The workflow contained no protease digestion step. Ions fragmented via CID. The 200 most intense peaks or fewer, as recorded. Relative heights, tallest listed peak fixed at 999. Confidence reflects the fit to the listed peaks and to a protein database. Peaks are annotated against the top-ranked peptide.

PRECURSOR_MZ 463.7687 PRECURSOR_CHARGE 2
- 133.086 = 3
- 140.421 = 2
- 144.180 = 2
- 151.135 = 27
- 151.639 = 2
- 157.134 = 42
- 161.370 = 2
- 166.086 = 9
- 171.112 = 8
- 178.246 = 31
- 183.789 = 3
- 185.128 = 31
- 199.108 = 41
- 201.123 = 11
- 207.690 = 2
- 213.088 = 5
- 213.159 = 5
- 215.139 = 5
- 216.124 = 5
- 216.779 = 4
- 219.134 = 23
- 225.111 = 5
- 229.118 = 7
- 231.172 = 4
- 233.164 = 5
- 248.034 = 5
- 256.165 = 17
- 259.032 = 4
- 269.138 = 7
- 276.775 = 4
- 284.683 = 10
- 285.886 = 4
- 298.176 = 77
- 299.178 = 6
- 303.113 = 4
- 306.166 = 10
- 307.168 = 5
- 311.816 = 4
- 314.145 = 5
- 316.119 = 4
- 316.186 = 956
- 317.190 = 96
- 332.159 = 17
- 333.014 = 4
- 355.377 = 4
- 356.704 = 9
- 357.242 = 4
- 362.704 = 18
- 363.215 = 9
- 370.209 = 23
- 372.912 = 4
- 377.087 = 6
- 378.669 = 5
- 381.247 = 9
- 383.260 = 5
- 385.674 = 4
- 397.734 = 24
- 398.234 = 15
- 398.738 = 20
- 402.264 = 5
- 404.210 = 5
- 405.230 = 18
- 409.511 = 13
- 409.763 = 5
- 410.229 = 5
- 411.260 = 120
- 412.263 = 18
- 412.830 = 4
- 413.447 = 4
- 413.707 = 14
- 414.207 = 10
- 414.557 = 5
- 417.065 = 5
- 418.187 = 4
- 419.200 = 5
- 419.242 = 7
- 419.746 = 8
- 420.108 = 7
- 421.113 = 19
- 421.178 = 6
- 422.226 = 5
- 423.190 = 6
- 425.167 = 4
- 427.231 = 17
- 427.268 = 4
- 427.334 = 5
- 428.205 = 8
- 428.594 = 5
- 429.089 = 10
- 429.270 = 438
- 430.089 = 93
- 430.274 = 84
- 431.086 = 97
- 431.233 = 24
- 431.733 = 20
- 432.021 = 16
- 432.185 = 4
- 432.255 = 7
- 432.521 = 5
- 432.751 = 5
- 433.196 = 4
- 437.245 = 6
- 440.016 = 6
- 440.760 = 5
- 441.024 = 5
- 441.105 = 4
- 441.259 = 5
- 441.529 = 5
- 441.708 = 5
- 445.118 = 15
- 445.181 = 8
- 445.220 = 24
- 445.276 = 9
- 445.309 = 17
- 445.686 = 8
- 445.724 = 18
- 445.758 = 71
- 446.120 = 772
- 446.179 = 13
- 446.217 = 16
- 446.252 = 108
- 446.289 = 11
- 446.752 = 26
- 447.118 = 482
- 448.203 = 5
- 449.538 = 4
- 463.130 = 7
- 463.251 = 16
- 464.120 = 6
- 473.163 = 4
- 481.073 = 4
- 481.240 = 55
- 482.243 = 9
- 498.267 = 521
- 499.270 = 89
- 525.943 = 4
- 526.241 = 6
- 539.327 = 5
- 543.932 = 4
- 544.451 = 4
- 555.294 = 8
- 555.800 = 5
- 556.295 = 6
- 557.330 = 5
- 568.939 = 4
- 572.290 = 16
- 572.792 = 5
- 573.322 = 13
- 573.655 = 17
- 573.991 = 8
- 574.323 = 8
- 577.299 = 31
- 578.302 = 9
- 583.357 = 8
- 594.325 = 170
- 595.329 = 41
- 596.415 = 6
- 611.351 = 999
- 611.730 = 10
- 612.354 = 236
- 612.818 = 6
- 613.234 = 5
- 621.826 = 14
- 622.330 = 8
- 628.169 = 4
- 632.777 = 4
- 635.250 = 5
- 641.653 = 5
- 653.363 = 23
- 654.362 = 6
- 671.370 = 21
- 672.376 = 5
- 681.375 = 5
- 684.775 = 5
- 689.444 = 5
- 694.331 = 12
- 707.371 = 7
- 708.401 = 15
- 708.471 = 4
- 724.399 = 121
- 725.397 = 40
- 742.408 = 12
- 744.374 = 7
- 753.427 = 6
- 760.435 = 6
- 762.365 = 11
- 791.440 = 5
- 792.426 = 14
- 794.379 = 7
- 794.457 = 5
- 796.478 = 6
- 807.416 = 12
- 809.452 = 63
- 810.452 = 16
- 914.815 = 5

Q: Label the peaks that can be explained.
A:
157.134: a2
171.112: int(PT-CO)
185.128: b2
199.108: int(PT)
201.123: y2-H2O
219.134: y2
256.165: b3
298.176: y3-H2O
299.178: y3-H2O M+1
314.145: int(ANQ)
316.186: y3
317.190: y3 M+1
370.209: b4
411.260: y4-H2O
412.263: y4-H2O M+1
427.231: int(LANQ)
429.270: y4
430.274: y4 M+1
481.240: b5-NH3
482.243: b5-NH3 M+1
498.267: b5
499.270: b5 M+1
557.330: y5
583.357: a6
594.325: b6-NH3
595.329: b6-NH3 M+1
611.351: b6
612.354: b6 M+1
653.363: y6-H2O
654.362: y6-H2O M+1
671.370: y6
672.376: y6 M+1
708.401: b7
724.399: y7-H2O
725.397: y7-H2O M+1
742.408: y7
791.440: b8-H2O
792.426: b8-NH3
809.452: b8
810.452: b8 M+1

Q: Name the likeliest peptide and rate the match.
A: ALANQIPTV, confident

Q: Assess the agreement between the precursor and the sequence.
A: From the calculated m/z, 463.7689, an error of -0.5 ppm follows.

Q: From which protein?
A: DNA mismatch repair protein Msh2 (MSH2, P43246), residues 789 to 797.

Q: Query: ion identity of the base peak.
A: The m/z 611.351 peak is b6, meaning the first 6 residues (ALANQI), charge 1+.